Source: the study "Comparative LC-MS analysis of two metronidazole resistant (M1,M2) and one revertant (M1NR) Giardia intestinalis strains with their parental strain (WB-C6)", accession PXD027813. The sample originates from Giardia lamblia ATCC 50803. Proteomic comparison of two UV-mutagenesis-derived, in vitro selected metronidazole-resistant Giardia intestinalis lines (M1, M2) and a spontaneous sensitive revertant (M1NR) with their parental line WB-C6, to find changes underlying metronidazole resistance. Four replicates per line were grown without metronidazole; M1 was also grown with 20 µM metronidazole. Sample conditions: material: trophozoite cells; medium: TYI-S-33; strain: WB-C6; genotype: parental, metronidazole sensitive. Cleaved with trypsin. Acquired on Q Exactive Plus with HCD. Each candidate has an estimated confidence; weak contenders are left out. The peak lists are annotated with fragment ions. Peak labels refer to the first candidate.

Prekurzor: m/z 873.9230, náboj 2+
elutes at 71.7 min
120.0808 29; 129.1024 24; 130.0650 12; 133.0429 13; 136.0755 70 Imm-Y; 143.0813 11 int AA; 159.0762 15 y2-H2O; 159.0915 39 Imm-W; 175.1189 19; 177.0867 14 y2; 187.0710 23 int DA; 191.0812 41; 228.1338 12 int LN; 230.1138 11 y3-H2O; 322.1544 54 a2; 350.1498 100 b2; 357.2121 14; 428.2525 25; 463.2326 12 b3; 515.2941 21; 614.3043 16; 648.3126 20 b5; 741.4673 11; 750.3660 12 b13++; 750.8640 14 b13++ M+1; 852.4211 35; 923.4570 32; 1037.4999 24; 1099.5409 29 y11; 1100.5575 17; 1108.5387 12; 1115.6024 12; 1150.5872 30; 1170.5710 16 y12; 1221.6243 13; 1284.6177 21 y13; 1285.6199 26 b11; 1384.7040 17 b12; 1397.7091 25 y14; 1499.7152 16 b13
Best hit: YWLNAPRPDATVDAAS
Confidence: 0.99
Chemical formula: C78H115N21O25 | Explained intensity: 58% | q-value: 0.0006 | Taxon: Giardia intestinalis | Termini: one end was not made by the enzyme | Order not shown by the fragments: Y1-W2, P6-T11, A15-S16